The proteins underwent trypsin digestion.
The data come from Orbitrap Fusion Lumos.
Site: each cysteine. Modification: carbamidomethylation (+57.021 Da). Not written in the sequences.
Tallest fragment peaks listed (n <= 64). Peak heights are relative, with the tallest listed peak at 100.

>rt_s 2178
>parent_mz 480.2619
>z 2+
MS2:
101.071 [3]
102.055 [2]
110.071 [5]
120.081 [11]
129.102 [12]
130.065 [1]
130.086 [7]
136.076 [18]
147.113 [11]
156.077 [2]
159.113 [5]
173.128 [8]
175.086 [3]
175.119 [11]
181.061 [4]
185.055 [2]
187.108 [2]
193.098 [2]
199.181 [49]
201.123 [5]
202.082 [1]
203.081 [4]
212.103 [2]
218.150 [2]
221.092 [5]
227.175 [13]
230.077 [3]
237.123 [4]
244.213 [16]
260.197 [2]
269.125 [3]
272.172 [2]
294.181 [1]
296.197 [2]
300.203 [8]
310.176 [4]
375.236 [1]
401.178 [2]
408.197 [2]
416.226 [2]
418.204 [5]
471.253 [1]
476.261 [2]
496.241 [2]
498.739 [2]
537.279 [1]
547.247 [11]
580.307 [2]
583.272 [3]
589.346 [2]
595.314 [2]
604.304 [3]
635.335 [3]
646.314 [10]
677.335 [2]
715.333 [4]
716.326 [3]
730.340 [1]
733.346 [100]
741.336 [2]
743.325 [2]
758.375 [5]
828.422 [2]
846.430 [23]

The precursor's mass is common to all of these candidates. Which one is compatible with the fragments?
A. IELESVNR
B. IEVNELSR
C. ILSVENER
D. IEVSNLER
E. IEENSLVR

C

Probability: 0.99
Fragment matches:
102.055 → immonium E
159.113 → SV-CO internal
173.128 → LS-CO internal
175.119 → y1
187.108 → SV internal
199.181 → a2
201.123 → LS internal
227.175 → b2
296.197 → b3-H2O
401.178 → y3-NH3
418.204 → y3
471.253 → p-H2O^2
547.247 → y4
646.314 → y5
715.333 → y6-H2O
716.326 → y6-NH3
733.346 → y6
828.422 → y7-H2O
846.430 → y7